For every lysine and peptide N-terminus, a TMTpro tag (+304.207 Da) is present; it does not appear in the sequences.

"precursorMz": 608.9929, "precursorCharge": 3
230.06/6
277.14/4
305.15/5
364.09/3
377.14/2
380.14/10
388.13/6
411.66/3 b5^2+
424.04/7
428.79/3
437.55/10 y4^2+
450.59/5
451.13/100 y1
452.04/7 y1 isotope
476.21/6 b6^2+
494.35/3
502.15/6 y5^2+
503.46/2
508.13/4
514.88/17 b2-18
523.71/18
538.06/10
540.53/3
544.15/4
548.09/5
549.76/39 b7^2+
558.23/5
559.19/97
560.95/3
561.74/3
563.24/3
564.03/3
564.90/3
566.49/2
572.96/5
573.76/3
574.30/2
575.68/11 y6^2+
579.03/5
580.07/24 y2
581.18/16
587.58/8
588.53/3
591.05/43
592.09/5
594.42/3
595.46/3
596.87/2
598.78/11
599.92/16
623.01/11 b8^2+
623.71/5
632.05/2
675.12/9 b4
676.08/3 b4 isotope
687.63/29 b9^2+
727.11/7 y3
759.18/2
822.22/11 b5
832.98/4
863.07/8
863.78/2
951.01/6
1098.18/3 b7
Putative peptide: VEAAFEM(+15.99)FEK
Certainty: 0.99
Modified residues: oxidation on M7
Elemental formula: C71[13C]14H131N13[15N]4O24S
Calculated monoisotopic mass: 1823.9625 Da
Precursor error: -3.1 ppm
Matched intensity: 44%
Bonds covered: 6 of 9
Neutral mass: 1823.957 Da
Order taken from the database: V1-A4

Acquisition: In terms of species, the sample is from Bacillus phage SPO1. Sample conditions: material: phage-infected cell lysate; extract: soluble protein after heat treatment (PISA); multiplexed conditions: buffer control, 3′3′-cGAMP 200 µM, 3′3′-cGG 200 µM; heat gradient 48–58 °C. The digestion used trypsin. Spectra were recorded on Orbitrap Eclipse using CID fragmentation. Fragment tolerance: 0.5 m/z.